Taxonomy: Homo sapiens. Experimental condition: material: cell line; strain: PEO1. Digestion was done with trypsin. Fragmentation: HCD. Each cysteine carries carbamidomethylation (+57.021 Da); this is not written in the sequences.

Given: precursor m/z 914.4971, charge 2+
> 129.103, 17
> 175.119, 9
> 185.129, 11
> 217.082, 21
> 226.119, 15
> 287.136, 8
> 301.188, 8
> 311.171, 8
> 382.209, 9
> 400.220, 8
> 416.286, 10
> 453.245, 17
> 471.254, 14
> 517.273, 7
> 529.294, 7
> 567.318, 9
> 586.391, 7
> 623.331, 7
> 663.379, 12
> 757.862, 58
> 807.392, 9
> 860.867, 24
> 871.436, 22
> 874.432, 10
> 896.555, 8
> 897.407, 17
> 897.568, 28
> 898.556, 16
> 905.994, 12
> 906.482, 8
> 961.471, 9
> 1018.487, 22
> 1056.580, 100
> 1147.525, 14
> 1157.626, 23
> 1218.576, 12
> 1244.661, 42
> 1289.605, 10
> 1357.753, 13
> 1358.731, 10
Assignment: LAANTLSTPSGSSLQRPK
Probability: 90%
Competing matches: -
Modifications: none
Elemental formula: C77H134N24O27
Mass error: -2.9 ppm
Share of listed intensity explained: 41%
Cleavages seen: 5 of 17
From protein: Biorientation of chromosomes in cell division protein 1-like 1 (BOD1L1, Q8NFC6)
Taxon: Homo sapiens
Residues the ladder does not order: L1-A2, A3-T5, P9-K18
Labelled peaks:
- 1056.58: y10
- 1157.63: y11
- 1244.66: y12
- 1357.75: y13
- 185.13: b2
- 471.25: b5
- 129.10: y1-H2O
- 453.25: b5-H2O
- 567.32: b6-NH3
- 905.99: parent-NH3(2+)
- 287.14: int. ANT
- 400.22: int. ANTL